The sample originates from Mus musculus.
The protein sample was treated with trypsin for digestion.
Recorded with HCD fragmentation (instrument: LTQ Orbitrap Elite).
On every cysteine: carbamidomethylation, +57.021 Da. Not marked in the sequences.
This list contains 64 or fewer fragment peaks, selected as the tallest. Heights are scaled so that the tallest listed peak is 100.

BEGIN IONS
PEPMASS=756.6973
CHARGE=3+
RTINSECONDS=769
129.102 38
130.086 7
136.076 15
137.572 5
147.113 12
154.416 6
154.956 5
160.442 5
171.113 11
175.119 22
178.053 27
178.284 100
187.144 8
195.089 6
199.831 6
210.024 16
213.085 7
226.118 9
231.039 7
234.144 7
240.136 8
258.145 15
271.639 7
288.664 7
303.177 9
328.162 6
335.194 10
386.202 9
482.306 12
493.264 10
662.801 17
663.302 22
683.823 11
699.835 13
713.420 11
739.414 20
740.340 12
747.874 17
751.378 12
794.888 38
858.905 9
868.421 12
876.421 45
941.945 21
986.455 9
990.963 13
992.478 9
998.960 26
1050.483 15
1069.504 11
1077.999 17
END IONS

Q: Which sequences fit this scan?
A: LGTNMYSASRPVETHMSATSK
Estimated probability: 99%

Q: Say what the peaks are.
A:
129.102  y1-H2O
130.086  y1-NH3
136.076  imm(Y)
147.113  y1
171.113  b2
234.144  y2
335.194  y3
386.202  b4
493.264  y5
751.378  y14 2+
794.888  y15 2+
876.421  y16 2+
941.945  y17 2+
998.960  y18 2+
1069.504  y20-NH3 2+
1077.999  y20 2+